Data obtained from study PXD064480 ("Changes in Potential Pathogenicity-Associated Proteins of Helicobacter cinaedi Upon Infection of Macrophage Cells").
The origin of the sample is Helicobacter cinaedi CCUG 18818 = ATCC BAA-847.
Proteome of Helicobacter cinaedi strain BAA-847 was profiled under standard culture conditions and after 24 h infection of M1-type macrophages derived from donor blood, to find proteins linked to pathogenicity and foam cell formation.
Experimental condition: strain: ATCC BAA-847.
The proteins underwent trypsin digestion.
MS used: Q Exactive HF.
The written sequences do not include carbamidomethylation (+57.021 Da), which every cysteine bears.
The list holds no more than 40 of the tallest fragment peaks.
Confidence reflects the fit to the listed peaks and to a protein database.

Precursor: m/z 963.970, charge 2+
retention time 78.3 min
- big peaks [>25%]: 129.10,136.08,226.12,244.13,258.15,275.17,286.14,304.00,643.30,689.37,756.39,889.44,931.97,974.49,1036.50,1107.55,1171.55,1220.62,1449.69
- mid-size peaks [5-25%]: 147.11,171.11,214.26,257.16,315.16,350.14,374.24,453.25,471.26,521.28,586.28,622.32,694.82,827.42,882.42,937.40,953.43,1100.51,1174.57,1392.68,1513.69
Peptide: VADKGGDIAFAEMTM[+15.9949]VQK
How sure: probable
Modifications: oxidation on M15; Elemental formula: C82H135N21O28S2; Monoisotopic mass: 1925.9227 Da; Explained intensity: 76%; Backbone bonds with an ion: 15 of 17; From protein: Nitrogen fixation protein NifU (HCBAA847_0472, A0AAI8MLA6); Precursor neutral mass: 1925.925 Da
Annotation:
ion	m/z
y1	147.11
y2	275.17
y3	374.24
y4	521.28
y5	622.32
y7	882.42
y8	953.43
y9	1100.51
y10	1171.55
y10^2+	586.28
y14	1513.69
b2	171.11
b3	286.14
b5	471.26
b7	643.30
b8	756.39
b9	827.42
b10	974.49
b12	1174.57
y1-18	129.10
y2-18	257.16
y6-64	689.37
y8-64	889.44
y10-64	1107.55
y13-64	1392.68
b5-18	453.25
b14-18^2+	694.82
a3	258.15
precursor-64^2+	931.97
DK internal	244.13
ADK internal	315.16